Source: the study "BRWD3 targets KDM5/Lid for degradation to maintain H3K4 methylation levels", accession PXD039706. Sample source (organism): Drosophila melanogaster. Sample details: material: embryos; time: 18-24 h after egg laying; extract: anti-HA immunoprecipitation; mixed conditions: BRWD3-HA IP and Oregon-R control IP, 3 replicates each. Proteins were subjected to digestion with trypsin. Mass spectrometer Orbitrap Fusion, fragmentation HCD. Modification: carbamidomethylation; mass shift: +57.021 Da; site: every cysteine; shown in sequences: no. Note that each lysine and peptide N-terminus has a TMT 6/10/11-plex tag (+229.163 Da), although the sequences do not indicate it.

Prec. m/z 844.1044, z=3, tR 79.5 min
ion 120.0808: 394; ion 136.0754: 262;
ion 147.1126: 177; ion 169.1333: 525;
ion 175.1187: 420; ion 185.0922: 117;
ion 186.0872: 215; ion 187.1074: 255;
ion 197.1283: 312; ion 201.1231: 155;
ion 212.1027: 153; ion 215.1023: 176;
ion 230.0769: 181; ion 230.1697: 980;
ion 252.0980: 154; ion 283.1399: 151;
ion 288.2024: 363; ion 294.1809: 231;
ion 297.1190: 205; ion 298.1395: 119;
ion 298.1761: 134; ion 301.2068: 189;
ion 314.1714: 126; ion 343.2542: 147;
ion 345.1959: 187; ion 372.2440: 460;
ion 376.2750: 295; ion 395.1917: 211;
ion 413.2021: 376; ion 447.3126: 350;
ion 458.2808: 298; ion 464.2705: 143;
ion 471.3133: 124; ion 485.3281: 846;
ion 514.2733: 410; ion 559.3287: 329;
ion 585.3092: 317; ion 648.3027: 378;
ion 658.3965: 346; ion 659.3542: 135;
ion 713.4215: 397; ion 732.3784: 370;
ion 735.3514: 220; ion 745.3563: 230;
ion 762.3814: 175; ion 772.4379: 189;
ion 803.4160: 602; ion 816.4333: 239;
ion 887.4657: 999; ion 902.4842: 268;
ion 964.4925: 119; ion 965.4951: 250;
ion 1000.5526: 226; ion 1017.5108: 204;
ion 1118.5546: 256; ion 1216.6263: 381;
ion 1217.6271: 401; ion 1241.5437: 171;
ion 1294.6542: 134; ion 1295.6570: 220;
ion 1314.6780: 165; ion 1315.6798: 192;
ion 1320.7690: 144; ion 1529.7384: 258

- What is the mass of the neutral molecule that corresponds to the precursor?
  It is 2529.291 Da, since (m/z − 1.00728) × 3 gives that value.

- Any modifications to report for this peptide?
  No, there is none to report.

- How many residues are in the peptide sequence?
  22 residues long.

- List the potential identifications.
  IDTVNDITDPVTDVAFAPNAGR, confident

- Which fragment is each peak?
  [(887.4657, "b6"), (230.1697, "tag ion"), (803.4160, "y8"), (175.1187, "y1"), (514.2733, "y5"), (1217.6271, "y12"), (120.0808, "imm(F)"), (1216.6263, "b9"), (413.2021, "int. TDPV"), (732.3784, "y7"), (658.3965, "b4"), (559.3287, "b3"), (585.3092, "y6"), (458.2808, "b2"), (902.4842, "y9"), (1118.5546, "y11"), (1000.5526, "b7"), (1295.6570, "b10-H2O"), (1017.5108, "y10"), (1315.6798, "y13 M+1"), (772.4379, "b5"), (1314.6780, "y13"), (283.1399, "int. APN"), (343.2542, "b1"), (298.1761, "int. PVT")]

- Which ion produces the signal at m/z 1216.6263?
  Ion b9 is the peak at m/z 1216.6263: the first 9 residues (IDTVNDITD), charge 1+.